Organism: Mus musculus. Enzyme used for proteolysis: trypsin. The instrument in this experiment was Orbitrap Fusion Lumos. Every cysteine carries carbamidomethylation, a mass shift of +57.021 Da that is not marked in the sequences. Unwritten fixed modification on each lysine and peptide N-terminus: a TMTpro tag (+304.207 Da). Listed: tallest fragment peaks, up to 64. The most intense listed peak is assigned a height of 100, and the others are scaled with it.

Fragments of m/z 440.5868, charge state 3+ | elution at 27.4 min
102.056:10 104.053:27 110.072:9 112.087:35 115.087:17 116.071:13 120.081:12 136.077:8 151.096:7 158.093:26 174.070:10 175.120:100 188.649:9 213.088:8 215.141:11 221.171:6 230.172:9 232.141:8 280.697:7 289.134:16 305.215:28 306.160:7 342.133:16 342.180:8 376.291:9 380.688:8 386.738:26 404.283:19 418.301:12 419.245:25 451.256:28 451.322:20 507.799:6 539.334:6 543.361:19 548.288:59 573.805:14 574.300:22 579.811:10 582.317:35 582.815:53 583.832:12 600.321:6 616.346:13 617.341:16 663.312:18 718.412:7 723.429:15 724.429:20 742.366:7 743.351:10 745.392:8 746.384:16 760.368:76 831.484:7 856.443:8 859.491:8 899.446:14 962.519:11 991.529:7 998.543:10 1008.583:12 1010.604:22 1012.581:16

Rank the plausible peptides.
VRPDEIMR
Est. probability: 0.99

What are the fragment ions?
175.120  y1
306.160  y2
419.245  y3
548.288  y4
663.312  y5
760.368  y6
380.688  y6++
404.283  b1
280.697  b2++
386.738  b4++
451.256  b5++
507.799  b6++
158.093  y1-NH3
289.134  y2-NH3
899.446  y7-NH3
543.361  b2-NH3
376.291  a1
213.088  int. PD
342.133  int. PDE
102.056  imm. E
104.053  imm. M
112.087  imm. R-NH3
305.215  tag ion

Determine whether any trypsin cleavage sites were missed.
None present.

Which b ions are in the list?
b1, b2, b4, b5 and b6.

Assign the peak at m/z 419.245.
At m/z 419.245 the ion is y3, which denotes the last 3 residues (IMR), charge 1+.

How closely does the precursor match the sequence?
The computed m/z is 440.5857; the error is therefore +2.6 ppm.